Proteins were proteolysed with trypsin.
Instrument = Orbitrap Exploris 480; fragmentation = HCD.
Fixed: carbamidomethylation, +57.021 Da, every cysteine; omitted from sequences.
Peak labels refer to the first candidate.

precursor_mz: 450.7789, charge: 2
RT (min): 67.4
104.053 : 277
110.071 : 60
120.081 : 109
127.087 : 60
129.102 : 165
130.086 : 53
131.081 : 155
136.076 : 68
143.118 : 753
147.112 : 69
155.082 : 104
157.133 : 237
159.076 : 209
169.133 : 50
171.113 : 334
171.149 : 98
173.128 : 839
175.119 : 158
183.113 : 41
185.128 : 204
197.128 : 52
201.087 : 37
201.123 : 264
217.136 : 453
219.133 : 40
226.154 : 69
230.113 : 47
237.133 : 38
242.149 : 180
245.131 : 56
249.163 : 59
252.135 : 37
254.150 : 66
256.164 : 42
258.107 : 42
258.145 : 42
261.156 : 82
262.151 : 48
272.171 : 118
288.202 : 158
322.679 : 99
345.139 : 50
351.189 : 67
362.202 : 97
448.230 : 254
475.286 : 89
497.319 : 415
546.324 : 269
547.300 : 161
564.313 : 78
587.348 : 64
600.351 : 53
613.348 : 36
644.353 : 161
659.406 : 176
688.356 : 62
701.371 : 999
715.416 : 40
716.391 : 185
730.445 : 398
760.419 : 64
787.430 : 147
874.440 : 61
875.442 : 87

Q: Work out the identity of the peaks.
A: 143.118: a2 | 730.445: y7 | 171.113: b2 | 546.324: y5 | 242.149: b3 | 659.406: y6 | 129.102: y1-H2O | 362.202: y3 | 475.286: y4 | 261.156: y2 | 147.112: y1 | 130.086: y1-NH3 | 256.164: int ALA

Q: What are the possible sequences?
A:
1. GIALALTNK (99%)
Probably co-isolated: SLGPVWSR/2 at m/z 451.25, with 175.119: y1 | 201.123: b2 | 258.145: b3 | 262.151: y2 | 448.230: y3 | 547.300: y4 | 644.353: y5 | 701.371: y6